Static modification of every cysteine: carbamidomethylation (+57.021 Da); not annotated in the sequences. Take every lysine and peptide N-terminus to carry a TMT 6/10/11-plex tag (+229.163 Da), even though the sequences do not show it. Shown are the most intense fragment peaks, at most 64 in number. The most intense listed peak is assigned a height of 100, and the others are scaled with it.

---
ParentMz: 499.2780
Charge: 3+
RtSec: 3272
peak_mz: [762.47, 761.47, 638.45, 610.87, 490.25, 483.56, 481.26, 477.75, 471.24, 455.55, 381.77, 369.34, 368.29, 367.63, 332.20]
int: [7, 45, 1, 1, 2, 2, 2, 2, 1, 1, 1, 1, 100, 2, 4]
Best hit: ARYDPFLQTR (90%)
Elemental formula: C65[13C]4H107N18[15N]O18
Calculated mass: 1494.8146 Da
Mass error: -1.6 ppm
Share of listed intensity explained: 88%
Backbone bonds with an ion: 1 of 9
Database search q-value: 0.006
Protein: Elongator complex protein 3 (ELP3, Q9H9T3)
Location: 140-149
Organism: Homo sapiens
Order not shown by the fragments: A1-D4, P5-R10
Marked peaks:
368.29 → b4 2+
761.47 → y6
762.47 → y6 iso1

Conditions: Material from Homo sapiens was analysed. Experimental condition: fraction: 2. The digesting enzyme was trypsin. Which instrument and fragmentation? Orbitrap Fusion Lumos and CID. Fragment m/z values are accurate only to about 0.5.